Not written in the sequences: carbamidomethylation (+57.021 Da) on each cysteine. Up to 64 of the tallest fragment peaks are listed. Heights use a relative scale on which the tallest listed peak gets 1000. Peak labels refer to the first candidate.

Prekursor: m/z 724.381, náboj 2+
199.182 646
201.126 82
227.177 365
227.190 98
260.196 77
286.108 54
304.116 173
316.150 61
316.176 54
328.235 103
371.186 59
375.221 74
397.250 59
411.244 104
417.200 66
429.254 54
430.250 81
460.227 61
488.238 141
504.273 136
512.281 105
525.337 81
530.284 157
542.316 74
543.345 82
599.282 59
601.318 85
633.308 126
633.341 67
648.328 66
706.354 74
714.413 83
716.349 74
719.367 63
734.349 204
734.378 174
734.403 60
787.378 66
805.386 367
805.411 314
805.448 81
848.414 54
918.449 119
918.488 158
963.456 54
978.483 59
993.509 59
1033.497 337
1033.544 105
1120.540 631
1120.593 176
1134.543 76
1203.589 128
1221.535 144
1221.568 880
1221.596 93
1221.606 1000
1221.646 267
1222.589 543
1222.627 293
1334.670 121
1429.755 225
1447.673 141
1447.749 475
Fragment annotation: 199.182 a2 | 227.177 b2 | 260.196 y2 | 304.116 int. TSD | 316.150 int. SDL | 375.221 y3 | 397.250 b4-H2O | 417.200 int. ITSD | 504.273 y4 | 512.281 b5-H2O | 530.284 b5 | 633.308 y5 | 714.413 b7 | 716.349 y6-H2O | 734.349 y6 | 787.378 y7-H2O | 805.386 y7 | 918.488 y8 | 1033.497 y9 | 1120.540 y10 | 1203.589 y11-H2O | 1221.596 y11 | 1334.670 y12 | 1447.749 parent
Rank 1: LITSDLATEEDLK
Posterior probability: 99%
Other contenders: none found
Chemical formula: C62H106N14O25; Monoisotopic mass: 1446.7454 Da; Matched intensity: 43%; Bonds covered: 11 of 12; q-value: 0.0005; Organism: Strongyloides stercoralis; Measured neutral mass: 1446.747 Da; Order not fixed by the main ion series: L12-K13

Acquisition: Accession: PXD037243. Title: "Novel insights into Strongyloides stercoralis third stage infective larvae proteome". The sample was sourced from Strongyloides stercoralis. The study characterises the proteome of Strongyloides stercoralis infective third-stage larvae (iL3) cultured from the stool of an infected person. Identified proteins were annotated by GO and InterPro terms and screened for low homology and predicted B-cell epitopes to propose serodiagnostic candidates. There is no comparison between conditions. Conditions of this sample: material: infective third-stage larvae (iL3); time: 3 days agar plate culture; extract: RapiGest SF in TEAB lysate, tryptic digest. Proteins were cut into peptides with trypsin. Recorded on TripleTOF 5600.